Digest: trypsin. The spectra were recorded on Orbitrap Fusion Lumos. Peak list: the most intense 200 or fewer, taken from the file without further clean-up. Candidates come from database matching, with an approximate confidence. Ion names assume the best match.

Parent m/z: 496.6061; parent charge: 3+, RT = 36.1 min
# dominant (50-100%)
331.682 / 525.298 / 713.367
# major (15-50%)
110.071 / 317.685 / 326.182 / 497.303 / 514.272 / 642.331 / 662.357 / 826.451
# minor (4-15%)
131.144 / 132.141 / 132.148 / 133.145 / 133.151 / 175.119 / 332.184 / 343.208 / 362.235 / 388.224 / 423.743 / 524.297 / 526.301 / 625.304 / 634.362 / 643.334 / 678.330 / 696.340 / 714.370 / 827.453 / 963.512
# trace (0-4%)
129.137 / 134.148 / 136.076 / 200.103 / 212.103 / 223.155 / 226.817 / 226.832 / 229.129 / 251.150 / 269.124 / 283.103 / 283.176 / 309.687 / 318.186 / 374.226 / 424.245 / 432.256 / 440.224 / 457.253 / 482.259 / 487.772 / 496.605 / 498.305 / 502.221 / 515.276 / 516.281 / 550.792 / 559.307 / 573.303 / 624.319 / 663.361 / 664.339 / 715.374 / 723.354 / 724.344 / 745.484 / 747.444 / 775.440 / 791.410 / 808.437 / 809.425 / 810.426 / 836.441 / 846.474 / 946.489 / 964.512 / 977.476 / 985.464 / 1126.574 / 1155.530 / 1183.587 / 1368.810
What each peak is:
175.119	y1
343.208	y3
457.253	y4
229.129	y4(2+)
514.272	y5
642.331	y6
713.367	y7
826.451	y8
963.512	y9
482.259	y9(2+)
1126.574	y10
362.235	b1
525.298	b2
662.357	b3
331.682	b3(2+)
775.440	b4
388.224	b4(2+)
846.474	b5
423.743	b5(2+)
487.772	b6(2+)
573.303	b8(2+)
326.182	y3-NH3
440.224	y4-NH3
625.304	y6-NH3
696.340	y7-NH3
809.425	y8-NH3
946.489	y9-NH3
634.362	a3
747.444	a4
496.605	parent(3+)
200.103	internal AQ
223.155	internal HL-CO
251.150	internal HL
110.071	immonium H
136.076	immonium Y
129.137	reporter
131.144	reporter
132.141	reporter
132.148	reporter
133.145	reporter
133.151	reporter
134.148	reporter
332.184	b3(2+) M+1
424.245	b5(2+) M+1
515.276	y5 M+1
526.301	b2 M+1
643.334	y6 M+1
663.361	b3 M+1
714.370	y7 M+1
715.374	y7 M+2
810.426	y8-NH3 M+1
827.453	y8 M+1
964.512	y9 M+1
Proposed peptides:
- (tmtpro)-GYHLAQGNAPR 75%
- (tmtpro)-GYHLAQGNPAR 15%
Another sequence also explains some of the peaks.
Neutral mass: 1486.796 Da